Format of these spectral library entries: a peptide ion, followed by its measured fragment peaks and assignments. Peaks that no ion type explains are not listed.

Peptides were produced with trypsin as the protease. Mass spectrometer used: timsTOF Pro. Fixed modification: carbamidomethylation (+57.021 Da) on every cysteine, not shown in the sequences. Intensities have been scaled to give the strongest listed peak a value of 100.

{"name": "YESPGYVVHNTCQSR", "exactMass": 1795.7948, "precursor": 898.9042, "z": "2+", "masses": [501.229, 550.239, 902.381, 1001.455, 1032.480, 1100.516, 1417.650, 1504.690, 1796.794], "heights": [4, 3, 14, 4, 2, 2, 15, 10, 100], "annotation": ["y8 2+", "y4", "y7", "y8", "b9", "y9", "y12", "y13", "parent"]}
Confidence: 99%

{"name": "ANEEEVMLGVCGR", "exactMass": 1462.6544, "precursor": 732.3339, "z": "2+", "masses": [358.160, 491.244, 548.259, 644.314, 661.344, 786.296, 792.384, 891.453, 899.385, 1055.465, 1149.545], "heights": [13, 15, 13, 11, 69, 11, 100, 55, 11, 11, 15], "annotation": ["internal EEV", "y4", "y5", "y6-NH3", "y6", "b7-NH3", "y7", "y8", "b8-NH3", "b10-NH3", "y10"]}
Confidence: 99%

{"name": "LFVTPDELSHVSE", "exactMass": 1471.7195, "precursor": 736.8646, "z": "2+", "masses": [233.163, 261.157, 348.191, 360.224, 433.277, 443.267, 461.275, 471.220, 542.244, 558.251, 671.334, 679.306, 800.379, 802.389, 915.397, 994.447, 1012.454, 1113.502, 1212.567], "heights": [15, 16, 4, 6, 5, 6, 14, 11, 5, 9, 10, 21, 6, 4, 6, 5, 100, 63, 26], "annotation": ["a2", "b2", "internal FVT", "b3", "a4", "b4-H2O", "b4", "y4", "internal PDELS", "y5", "y6", "internal PDELSH", "y7", "b7", "y8", "y9-H2O", "y9", "y10", "y11"]}
Confidence: 99%